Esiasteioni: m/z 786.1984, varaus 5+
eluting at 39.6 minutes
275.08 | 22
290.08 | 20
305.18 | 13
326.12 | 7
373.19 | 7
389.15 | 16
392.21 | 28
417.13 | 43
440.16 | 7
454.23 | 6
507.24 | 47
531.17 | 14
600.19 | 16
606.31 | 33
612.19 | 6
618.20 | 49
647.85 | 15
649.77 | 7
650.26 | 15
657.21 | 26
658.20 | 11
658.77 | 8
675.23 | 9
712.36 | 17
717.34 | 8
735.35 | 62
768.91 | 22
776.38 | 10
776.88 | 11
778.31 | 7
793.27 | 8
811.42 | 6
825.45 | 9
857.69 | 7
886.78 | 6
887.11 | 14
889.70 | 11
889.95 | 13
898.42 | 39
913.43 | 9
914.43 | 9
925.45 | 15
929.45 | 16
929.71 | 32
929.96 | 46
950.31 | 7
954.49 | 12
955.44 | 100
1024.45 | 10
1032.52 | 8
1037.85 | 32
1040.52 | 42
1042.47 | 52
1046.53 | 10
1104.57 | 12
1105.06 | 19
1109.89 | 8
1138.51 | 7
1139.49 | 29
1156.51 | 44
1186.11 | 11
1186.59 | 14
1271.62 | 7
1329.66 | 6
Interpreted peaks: [(1040.52, "y18++"), (1037.85, "y27+++"), (768.91, "y13++"), (712.36, "y12++"), (647.85, "y11++"), (887.11, "y22+++ isotope"), (1104.57, "y19++"), (954.49, "y16++"), (1186.11, "y20++"), (825.45, "y14++"), (373.19, "b3+"), (1329.66, "y22++"), (886.78, "y22+++")]
Candidates:
1. LVC(cam)EVSKPGAEVTWYKGDEEIIETGRYEILTEGR (90%)
Mods: carbamidomethylation on C3; Bond coverage: 11 of 33; Neutral mass: 3925.956 Da

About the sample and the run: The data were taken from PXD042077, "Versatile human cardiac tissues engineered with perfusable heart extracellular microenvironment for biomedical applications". The sample was prepared from Sus scrofa domesticus. Recorded for this sample: material: decellularized heart extracellular matrix hydrogel. Enzyme: trypsin. Instrument: Q Exactive HF (fragmentation by HCD).